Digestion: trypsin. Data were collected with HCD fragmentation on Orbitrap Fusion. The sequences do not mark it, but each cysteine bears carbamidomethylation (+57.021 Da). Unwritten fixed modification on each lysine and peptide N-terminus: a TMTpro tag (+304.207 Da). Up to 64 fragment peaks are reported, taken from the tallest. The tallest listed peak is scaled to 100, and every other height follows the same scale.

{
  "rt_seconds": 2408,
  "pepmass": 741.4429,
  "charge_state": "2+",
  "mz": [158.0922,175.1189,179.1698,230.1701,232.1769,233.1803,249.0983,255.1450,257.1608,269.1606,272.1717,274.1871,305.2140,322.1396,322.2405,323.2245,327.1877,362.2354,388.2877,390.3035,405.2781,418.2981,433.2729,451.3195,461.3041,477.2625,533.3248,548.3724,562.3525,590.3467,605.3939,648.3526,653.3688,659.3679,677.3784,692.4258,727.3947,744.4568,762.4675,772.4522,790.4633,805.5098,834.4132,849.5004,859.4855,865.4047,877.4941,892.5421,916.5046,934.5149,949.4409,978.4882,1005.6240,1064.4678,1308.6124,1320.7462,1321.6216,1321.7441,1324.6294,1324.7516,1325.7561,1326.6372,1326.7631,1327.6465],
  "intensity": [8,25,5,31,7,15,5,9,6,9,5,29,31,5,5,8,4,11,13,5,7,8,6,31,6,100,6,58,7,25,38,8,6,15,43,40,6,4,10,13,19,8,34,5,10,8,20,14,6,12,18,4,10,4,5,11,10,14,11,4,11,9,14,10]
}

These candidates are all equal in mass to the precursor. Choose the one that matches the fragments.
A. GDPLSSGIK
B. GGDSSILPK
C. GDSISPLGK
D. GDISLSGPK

The answer is GDISLSGPK, option D. b and y ions matched in the spectrum: 4 for A, 4 for B, 6 for C and 14 for D.

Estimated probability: 0.99
Fragment ions: {"y1": 451.32, "y2": 548.37, "y3": 605.39, "y4": 692.43, "y5": 805.51, "y6": 892.54, "y7": 1005.62, "b1": 362.24, "b2": 477.26, "b3": 590.35, "b4": 677.38, "b5": 790.46, "b6": 877.49, "b7": 934.51, "b4-H2O": 659.37, "b5-H2O": 772.45, "b6-H2O": 859.49, "b7-H2O": 916.50, "a3": 562.35, "a5": 762.47, "a6": 849.50, "tag ion": 305.21}
Likely also present: LDDCGLTEVR (2+, m/z 741.38): y1 175.12, y2 274.19, b2 533.32, b3 648.35, y7 834.41, b5 865.40, y8 949.44, b6 978.49, y9 1064.47